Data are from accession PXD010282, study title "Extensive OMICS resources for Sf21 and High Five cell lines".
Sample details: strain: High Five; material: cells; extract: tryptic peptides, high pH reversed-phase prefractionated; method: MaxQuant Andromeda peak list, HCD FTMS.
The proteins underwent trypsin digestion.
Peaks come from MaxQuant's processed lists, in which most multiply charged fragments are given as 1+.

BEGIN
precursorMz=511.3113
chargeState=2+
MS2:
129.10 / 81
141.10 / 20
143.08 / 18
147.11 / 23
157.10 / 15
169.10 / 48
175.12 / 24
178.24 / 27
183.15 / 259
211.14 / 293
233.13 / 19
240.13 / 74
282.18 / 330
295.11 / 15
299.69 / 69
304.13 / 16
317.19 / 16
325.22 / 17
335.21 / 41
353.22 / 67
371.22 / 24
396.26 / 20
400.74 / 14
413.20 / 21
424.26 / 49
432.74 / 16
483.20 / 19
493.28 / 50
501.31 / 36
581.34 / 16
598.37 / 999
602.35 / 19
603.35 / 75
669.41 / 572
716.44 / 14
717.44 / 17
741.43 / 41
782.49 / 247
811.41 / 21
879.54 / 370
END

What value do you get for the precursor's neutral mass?
It comes to 1020.608 Da, via (m/z − 1.00728) × 2.

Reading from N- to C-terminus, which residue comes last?
That is arginine (R).

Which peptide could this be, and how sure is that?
{"AAPLAPALAAR": 0.99}

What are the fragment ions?
y_6	598.37
y_7	669.41
y_9	879.54
internal-APL	282.18
internal-PL	211.14
internal-PL-CO	183.15
y_8	782.49
b_3	240.13
y_6++	299.69
b_4	353.22
b_5	424.26
internal-AP	169.10
y_7++	335.21
y_5	501.31
y_1	175.12
internal-AP-CO	141.10
b_2	143.08
a_4	325.22
y_3	317.19
y_6-NH3	581.34